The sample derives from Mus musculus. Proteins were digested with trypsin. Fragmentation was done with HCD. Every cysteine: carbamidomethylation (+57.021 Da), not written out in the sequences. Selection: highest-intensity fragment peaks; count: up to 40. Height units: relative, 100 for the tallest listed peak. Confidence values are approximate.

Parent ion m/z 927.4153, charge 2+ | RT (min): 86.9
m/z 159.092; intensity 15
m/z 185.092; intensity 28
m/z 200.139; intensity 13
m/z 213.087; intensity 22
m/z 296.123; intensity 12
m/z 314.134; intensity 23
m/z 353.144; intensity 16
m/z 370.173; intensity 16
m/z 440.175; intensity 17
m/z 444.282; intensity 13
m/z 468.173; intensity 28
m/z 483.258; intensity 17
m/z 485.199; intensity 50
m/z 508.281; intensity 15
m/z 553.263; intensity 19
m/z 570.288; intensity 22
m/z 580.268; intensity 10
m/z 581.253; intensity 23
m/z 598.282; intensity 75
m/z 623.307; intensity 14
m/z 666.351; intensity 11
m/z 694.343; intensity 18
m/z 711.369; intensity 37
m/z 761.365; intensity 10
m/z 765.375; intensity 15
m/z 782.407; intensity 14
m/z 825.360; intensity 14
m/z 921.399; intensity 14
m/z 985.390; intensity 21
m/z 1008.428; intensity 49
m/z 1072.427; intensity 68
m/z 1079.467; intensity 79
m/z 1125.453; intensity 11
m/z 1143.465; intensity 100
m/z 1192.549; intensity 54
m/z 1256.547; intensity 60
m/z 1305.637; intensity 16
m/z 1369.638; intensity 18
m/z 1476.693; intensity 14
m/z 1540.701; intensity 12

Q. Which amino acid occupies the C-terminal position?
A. Lysine, written K.

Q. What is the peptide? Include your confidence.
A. DPTGNLLASCSDDM[+15.9949]TLK (prob. 99%)

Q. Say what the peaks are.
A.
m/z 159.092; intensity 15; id ?
m/z 185.092; intensity 28; id a2
m/z 200.139; intensity 13; id ?
m/z 213.087; intensity 22; id b2
m/z 296.123; intensity 12; id b3-H2O
m/z 314.134; intensity 23; id b3
m/z 353.144; intensity 16; id b4-H2O
m/z 370.173; intensity 16; id internal PTGN
m/z 440.175; intensity 17; id ?
m/z 444.282; intensity 13; id y4-CH4SO
m/z 468.173; intensity 28; id b5-NH3
m/z 483.258; intensity 17; id internal PTGNL
m/z 485.199; intensity 50; id b5
m/z 508.281; intensity 15; id y4
m/z 553.263; intensity 19; id ?
m/z 570.288; intensity 22; id a6
m/z 580.268; intensity 10; id b6-H2O
m/z 581.253; intensity 23; id b6-NH3
m/z 598.282; intensity 75; id b6
m/z 623.307; intensity 14; id y5
m/z 666.351; intensity 11; id ?
m/z 694.343; intensity 18; id b7-NH3
m/z 711.369; intensity 37; id b7
m/z 761.365; intensity 10; id y7-CH4SO
m/z 765.375; intensity 15; id b8-NH3
m/z 782.407; intensity 14; id b8
m/z 825.360; intensity 14; id y7
m/z 921.399; intensity 14; id y8-CH4SO
m/z 985.390; intensity 21; id y8
m/z 1008.428; intensity 49; id y9-CH4SO
m/z 1072.427; intensity 68; id y9
m/z 1079.467; intensity 79; id y10-CH4SO
m/z 1125.453; intensity 11; id y10-H2O
m/z 1143.465; intensity 100; id y10
m/z 1192.549; intensity 54; id y11-CH4SO
m/z 1256.547; intensity 60; id y11
m/z 1305.637; intensity 16; id y12-CH4SO
m/z 1369.638; intensity 18; id y12
m/z 1476.693; intensity 14; id y14-CH4SO
m/z 1540.701; intensity 12; id y14